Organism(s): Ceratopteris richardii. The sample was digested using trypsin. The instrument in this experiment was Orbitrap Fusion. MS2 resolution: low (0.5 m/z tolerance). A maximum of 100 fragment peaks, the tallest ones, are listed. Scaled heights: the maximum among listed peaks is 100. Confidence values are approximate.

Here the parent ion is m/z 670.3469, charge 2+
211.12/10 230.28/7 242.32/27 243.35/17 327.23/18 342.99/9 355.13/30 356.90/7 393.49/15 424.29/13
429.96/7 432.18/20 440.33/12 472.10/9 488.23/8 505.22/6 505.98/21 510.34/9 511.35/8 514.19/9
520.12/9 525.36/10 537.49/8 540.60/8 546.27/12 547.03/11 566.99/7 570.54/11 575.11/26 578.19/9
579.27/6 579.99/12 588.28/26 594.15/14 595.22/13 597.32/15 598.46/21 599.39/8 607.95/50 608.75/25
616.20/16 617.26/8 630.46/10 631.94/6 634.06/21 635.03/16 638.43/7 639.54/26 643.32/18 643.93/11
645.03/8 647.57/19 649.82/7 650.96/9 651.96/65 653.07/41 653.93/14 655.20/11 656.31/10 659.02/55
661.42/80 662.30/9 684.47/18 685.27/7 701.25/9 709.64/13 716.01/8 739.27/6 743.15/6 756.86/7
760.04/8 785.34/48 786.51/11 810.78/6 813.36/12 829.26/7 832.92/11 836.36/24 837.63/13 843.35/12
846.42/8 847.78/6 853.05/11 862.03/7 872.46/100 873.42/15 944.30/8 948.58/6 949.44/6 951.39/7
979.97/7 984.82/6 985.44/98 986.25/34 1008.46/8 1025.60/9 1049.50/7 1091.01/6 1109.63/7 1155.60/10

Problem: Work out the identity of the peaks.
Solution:
510.34: y4
597.32: y5
684.47: y6
785.34: y7
393.49: y7++
872.46: y8
985.44: y9
1155.60: y11
242.32: b3
355.13: b4
638.43: b7-H2O
327.23: a4
440.33: a5
661.42: prec-H2O++
685.27: y6 M+1
786.51: y7 M+1
873.42: y8 M+1
986.25: y9 M+1

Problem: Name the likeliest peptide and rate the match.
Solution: IAGILSTSSYDGR
Est. probability: 99%

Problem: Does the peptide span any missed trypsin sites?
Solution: No site was missed.